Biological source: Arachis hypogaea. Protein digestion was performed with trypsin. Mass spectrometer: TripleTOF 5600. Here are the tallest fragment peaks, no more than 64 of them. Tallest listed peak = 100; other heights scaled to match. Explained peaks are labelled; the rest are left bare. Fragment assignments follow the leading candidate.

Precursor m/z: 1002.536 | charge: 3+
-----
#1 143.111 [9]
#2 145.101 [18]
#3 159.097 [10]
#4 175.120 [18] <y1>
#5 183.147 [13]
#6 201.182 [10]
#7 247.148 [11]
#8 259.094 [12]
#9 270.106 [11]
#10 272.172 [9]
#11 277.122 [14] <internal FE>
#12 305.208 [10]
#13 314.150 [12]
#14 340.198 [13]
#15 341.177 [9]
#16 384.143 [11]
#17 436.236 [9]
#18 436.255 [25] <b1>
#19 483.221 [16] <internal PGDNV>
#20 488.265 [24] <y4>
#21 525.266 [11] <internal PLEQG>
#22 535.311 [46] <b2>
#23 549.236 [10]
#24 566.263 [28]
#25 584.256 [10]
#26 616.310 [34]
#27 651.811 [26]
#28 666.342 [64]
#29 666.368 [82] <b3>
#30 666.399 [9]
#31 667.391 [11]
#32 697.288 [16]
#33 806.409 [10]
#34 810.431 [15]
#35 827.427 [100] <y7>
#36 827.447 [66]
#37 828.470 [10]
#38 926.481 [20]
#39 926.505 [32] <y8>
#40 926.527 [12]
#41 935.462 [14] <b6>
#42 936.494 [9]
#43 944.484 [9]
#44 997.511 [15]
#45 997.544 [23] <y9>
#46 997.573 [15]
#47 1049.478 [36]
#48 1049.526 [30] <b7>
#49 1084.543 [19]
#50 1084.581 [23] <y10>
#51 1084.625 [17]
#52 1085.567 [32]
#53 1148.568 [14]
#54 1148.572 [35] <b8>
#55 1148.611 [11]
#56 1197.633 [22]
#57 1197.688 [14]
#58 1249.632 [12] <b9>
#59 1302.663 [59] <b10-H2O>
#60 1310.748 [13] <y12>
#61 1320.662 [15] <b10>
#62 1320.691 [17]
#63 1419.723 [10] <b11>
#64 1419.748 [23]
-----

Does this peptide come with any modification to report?
Yes, namely an iTRAQ 8-plex tag on the N-terminus.

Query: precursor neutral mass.
Applying (m/z − 1.00728) × 3 yields 3004.586 Da.

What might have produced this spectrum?
[iTRAQ8plex]-MVMPGDNVTAVFELISAVPLEQGQR
Assignment confidence: near certain, 99%

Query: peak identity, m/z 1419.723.
m/z 1419.723 is b11: the first 11 residues (MVMPGDNVTAV), charge 1+.

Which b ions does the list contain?
b1, b2, b3, b6, b7, b8, b9, b10 and b11.

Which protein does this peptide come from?
Elongation factor Tu (Ahy_B06g080075, A0A444YGW9), residues 410 to 434; number of other genes with the same peptide: 1.

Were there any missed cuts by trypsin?
No site was missed.